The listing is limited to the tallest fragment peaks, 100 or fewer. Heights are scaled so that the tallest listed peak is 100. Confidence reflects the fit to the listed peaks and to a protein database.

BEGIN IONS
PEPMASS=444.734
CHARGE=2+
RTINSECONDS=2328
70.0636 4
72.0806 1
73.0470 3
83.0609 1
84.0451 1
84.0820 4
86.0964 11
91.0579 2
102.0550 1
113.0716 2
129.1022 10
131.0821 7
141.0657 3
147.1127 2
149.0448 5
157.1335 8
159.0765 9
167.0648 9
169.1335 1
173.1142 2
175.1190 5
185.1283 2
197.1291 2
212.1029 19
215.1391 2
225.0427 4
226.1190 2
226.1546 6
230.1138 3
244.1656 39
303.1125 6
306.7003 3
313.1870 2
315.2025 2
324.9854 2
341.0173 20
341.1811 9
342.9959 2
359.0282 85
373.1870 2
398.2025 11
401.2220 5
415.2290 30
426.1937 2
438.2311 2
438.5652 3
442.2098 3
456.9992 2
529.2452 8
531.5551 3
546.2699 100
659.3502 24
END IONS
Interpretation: ASAIMGNPK, 99%
Modifications: none
Molecular formula: C37H65N11O12S
Matched intensity: 64%
Backbone bonds with an ion: 6 of 8
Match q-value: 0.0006
Observed mass: 887.453 Da
Specificity: one end was not made by the enzyme
Residues the ladder does not order: A1-S2, G6-N7
Explained peaks: [(147.1127, "y1+"), (244.1656, "y2+"), (415.2290, "y4+"), (546.2699, "y5+"), (659.3502, "y6+"), (159.0765, "b2+"), (230.1138, "b3+"), (129.1022, "y1-H2O+"), (226.1546, "y2-H2O+"), (341.1811, "y3-NH3+"), (398.2025, "y4-NH3+"), (529.2452, "y5-NH3+"), (141.0657, "b2-H2O+"), (212.1029, "b3-H2O+"), (131.0821, "a2+"), (157.1335, "int AI-CO"), (185.1283, "int AI"), (303.1125, "int MGN"), (70.0636, "immonium P"), (84.0820, "immonium K-NH3"), (86.0964, "immonium L/I")]

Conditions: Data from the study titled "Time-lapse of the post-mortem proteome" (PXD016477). The sample was prepared from Mus musculus. Experimental condition: strain: CBB6F1; material: mandible (dentary); genotype: wild type; treatment: post-mortem at 21 °C; time: 24 h post-mortem. Proteins were subjected to digestion with trypsin. The spectra were recorded on Q Exactive.